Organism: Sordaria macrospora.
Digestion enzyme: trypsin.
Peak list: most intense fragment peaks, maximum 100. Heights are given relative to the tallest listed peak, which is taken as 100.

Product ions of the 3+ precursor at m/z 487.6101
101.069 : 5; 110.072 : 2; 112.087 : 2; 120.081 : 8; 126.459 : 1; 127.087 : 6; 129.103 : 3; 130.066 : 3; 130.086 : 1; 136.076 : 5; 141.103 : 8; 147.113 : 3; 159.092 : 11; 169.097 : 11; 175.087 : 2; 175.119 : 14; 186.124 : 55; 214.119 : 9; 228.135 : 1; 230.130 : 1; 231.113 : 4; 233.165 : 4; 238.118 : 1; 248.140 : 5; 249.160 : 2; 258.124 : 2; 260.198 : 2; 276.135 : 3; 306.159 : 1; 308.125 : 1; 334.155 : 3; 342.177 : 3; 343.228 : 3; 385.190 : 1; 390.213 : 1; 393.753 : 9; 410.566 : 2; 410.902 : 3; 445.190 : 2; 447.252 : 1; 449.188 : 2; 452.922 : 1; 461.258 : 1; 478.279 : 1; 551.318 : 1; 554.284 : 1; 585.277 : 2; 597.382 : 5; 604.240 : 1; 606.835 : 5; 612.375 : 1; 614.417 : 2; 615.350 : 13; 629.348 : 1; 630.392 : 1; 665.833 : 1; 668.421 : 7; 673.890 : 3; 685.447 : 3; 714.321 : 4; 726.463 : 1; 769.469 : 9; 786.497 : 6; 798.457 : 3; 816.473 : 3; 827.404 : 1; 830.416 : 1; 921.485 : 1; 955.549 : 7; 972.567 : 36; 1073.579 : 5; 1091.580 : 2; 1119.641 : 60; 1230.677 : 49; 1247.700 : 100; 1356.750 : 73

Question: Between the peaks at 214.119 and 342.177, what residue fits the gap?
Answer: For a gap of 128.058, the match is glutamine (Q), with residue mass 128.059.

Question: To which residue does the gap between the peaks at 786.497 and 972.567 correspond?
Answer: Here the gap is 186.070, a match for tryptophan (W) with its residue mass of 186.079.

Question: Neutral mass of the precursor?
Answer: Subtract 1.00728 from the m/z and multiply the result by 3: 1459.808 Da.

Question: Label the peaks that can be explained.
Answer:
m/z 175.119: y1
m/z 614.417: y5
m/z 685.447: y6
m/z 343.228: y6²⁺
m/z 786.497: y7
m/z 393.753: y7²⁺
m/z 972.567: y8
m/z 1119.641: y9
m/z 1247.700: y10
m/z 673.890: y11²⁺
m/z 214.119: b2
m/z 342.177: b3
m/z 597.382: y5-NH3
m/z 668.421: y6-NH3
m/z 769.469: y7-NH3
m/z 955.549: y8-NH3
m/z 478.279: y8-NH3²⁺
m/z 551.318: y9-H2O²⁺
m/z 1230.677: y10-NH3
m/z 615.350: y10-H2O²⁺
m/z 186.124: a2
m/z 228.135: VQ internal
m/z 248.140: QF-CO internal
m/z 276.135: QF internal
m/z 306.159: FW-CO internal
m/z 334.155: FW internal
m/z 112.087: immonium R-NH3
m/z 120.081: immonium F
m/z 159.092: immonium W

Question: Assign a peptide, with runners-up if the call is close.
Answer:
  NVQFWTAGLLRR | 99%

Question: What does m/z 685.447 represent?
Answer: m/z 685.447 is due to y6, that is, the last 6 residues (AGLLRR), charge 1+.

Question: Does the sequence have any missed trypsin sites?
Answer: 1, namely after R11.